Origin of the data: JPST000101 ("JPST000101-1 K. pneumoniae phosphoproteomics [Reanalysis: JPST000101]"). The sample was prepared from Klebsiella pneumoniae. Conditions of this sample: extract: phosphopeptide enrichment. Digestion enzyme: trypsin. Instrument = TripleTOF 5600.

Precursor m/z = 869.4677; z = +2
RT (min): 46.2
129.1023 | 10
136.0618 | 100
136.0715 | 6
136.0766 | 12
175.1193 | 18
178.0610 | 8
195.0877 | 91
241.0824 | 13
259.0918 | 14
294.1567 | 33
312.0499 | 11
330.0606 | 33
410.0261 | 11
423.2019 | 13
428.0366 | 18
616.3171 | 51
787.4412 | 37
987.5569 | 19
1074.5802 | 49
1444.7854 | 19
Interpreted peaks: y1 +R = 175.1193, y8 = 787.4412, y10 +SL = 987.5569, y11 +S = 1074.5802, y14 +EQL = 1444.7854, b2 +GH = 195.0877, b3 +V = 294.1567, b4 +E = 423.2019
ID: GHVEQLSSLGGAQLVSR (very likely, 90%)
PTMs: none
Molecular formula: C73H124N24O25
Calculated mass: 1736.9169 Da
Bonds covered: 7 of 16
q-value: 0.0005
From protein: Imidazolonepropionase (hutI, A6T6K7)